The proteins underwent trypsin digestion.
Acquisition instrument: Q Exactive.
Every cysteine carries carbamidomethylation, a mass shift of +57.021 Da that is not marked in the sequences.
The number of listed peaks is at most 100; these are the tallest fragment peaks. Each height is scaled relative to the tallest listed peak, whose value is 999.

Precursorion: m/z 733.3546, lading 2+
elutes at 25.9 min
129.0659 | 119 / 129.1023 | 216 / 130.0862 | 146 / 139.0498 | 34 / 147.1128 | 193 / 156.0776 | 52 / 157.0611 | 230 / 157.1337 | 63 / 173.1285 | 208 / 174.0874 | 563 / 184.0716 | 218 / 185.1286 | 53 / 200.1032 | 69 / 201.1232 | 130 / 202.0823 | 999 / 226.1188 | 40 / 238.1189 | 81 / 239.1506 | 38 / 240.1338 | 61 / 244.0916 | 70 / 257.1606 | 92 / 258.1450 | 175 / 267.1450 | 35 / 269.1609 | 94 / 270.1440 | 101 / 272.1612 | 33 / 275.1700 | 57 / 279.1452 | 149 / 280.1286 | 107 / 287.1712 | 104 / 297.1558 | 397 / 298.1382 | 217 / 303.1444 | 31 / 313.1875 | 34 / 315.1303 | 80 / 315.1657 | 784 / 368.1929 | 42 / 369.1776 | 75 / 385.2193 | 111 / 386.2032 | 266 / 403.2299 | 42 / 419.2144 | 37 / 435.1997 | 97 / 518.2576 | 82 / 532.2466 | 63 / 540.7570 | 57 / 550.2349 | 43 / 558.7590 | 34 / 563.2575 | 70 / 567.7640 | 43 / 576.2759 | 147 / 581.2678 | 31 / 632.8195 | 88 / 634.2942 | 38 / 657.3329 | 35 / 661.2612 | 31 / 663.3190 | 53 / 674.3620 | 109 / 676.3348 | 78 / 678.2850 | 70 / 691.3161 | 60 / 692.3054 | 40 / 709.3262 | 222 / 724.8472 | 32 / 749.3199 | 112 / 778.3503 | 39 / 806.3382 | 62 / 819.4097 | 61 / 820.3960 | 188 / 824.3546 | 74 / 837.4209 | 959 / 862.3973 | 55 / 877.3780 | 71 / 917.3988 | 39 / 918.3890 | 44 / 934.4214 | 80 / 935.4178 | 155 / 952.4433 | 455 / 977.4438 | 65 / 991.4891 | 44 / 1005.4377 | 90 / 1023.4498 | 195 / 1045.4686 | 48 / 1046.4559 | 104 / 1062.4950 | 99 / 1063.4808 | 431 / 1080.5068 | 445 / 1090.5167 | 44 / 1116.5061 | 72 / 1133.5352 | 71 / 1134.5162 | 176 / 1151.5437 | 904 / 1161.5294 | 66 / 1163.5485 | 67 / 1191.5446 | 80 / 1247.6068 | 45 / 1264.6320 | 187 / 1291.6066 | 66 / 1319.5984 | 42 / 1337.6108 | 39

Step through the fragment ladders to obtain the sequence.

Precursor m/z 733.3546, charge 2+, neutral mass 1464.695 Da.

y series, C-terminal end first, starting from the mass of water plus a proton (19.018):
y1 147.1128: +128.0950 = K
y2 275.1700: +128.0572 = Q
y3 403.2299: +128.0599 = Q
y4 518.2576: +115.0277 = D
y5 674.3620: +156.1044 = R
y6 837.4209: +163.0589 = Y
y7 952.4433: +115.0224 = D
y8 1080.5068: +128.0635 = Q
y9 1151.5437: +71.0369 = A
y10 1264.6320: +113.0883 = L/I
Step from the final y ion to the whole peptide (MH+): 201.07 = a gap consistent with N + S

We read the b series from the N-terminus, starting from a proton (1.007):
b2 202.0823: +201.0750 = a gap consistent with N + S
b3 315.1657: +113.0834 = L/I
b4 386.2032: +71.0375 = A
b? 1063.4808: +677.2776 = a stretch that the mass alone does not identify
b? 1191.5446: +128.0638 = Q
b? 1319.5984: +128.0538 = Q
From: last b ion; to: whole peptide (MH+ - H2O); difference: 128.09 = K

Combined: [201.0750 Da]LAQDYRDQQK. These steps give only the mass of each gap. Each L may be isoleucine.

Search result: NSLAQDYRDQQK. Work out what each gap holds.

The gap of 201.0750 is NS, calculated 201.075.
Peptide mass: 1464.696 Da (calculated).

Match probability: 99%
Annotation:
129.1023 → y1-18
130.0862 → y1-17
147.1128 → y1
157.1337 → int LA-28
173.1285 → int SL-28
174.0874 → a2
184.0716 → b2-18
185.1286 → int LA
200.1032 → int AQ
201.1232 → int SL
202.0823 → b2
244.0916 → int QD
257.1606 → y2-18
258.1450 → y2-17
272.1612 → int SLA
275.1700 → y2
287.1712 → a3
297.1558 → b3-18
298.1382 → b3-17
313.1875 → int LAQ
315.1303 → int AQD
315.1657 → b3
368.1929 → b4-18
369.1776 → b4-17
385.2193 → y3-18
386.2032 → b4
403.2299 → y3
419.2144 → y6(2+)
435.1997 → int DYR
518.2576 → y4
532.2466 → b9(2+)
540.7570 → y8(2+)
563.2575 → int QDYR
567.7640 → y9-17(2+)
576.2759 → y9(2+)
632.8195 → y10(2+)
657.3329 → y5-17
674.3620 → y5
676.3348 → y11(2+)
724.8472 → precursor-17(2+)
819.4097 → y6-18
820.3960 → y6-17
837.4209 → y6
935.4178 → y7-17
952.4433 → y7
1045.4686 → b9-18
1046.4559 → b9-17
1062.4950 → y8-18
1063.4808 → b9
1080.5068 → y8
1133.5352 → y9-18
1134.5162 → y9-17
1151.5437 → y9
1163.5485 → a10
1191.5446 → b10
1247.6068 → y10-17
1264.6320 → y10
1291.6066 → a11
1319.5984 → b11